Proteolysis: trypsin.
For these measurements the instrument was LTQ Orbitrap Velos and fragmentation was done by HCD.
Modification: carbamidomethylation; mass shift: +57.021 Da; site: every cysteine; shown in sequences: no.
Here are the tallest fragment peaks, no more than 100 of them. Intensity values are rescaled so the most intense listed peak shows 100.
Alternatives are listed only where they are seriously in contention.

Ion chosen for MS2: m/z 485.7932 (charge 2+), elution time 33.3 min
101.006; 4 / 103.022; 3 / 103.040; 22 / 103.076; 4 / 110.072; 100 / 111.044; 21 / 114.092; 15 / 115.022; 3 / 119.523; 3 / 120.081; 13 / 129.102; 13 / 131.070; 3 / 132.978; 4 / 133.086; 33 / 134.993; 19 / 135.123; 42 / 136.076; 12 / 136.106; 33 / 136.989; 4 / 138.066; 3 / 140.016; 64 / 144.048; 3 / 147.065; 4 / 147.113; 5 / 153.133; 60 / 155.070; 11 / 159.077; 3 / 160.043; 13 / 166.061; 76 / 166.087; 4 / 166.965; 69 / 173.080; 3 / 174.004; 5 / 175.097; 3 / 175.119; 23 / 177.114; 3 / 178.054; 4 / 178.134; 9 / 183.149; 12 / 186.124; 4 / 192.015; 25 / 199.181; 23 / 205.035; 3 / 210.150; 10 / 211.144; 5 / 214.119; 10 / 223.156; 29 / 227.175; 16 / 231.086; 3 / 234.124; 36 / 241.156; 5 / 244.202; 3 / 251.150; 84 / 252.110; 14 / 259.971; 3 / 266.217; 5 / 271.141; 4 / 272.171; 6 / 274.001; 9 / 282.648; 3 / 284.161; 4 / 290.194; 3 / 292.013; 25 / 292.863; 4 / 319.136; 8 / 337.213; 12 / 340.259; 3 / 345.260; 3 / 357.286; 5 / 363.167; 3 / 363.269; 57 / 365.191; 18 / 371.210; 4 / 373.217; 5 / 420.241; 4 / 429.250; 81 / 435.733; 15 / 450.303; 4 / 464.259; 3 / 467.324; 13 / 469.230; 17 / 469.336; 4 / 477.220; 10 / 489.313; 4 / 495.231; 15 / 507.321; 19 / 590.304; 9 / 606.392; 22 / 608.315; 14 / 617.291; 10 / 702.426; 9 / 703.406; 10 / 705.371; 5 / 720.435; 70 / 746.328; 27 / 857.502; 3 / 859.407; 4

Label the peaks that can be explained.
ion	m/z
y1	153.133
y2	266.217
y3	363.269
y4	450.303
y5	507.321
y6	606.392
y7	720.435
y8++	429.250
b2	251.150
b3	365.191
b4	464.259
b6	608.315
b7	705.371
y1-H2O	135.123
y1-NH3	136.106
y3-H2O	345.260
y5-H2O	489.313
y7-H2O	702.426
y7-NH3	703.406
y8-H2O++	420.241
b6-H2O	590.304
a2	223.156
int(PL-CO)	183.149
int(NV-CO)	186.124
int(PL)	211.144
int(NV)	214.119
int(HN)	252.110
int(NVG)	271.141
imm. H	110.072

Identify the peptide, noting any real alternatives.
IHNVGSPLK(+6.02), 0.99

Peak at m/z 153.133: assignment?
m/z 153.133 corresponds to y1, i.e. the last residue (K), charge 1+.

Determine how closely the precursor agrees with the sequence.
The theoretical value, m/z 485.7924, yields a relative error of +1.6 ppm.

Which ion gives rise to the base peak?
The identity of the m/z 110.072 peak is imm. H: the immonium ion of histidine.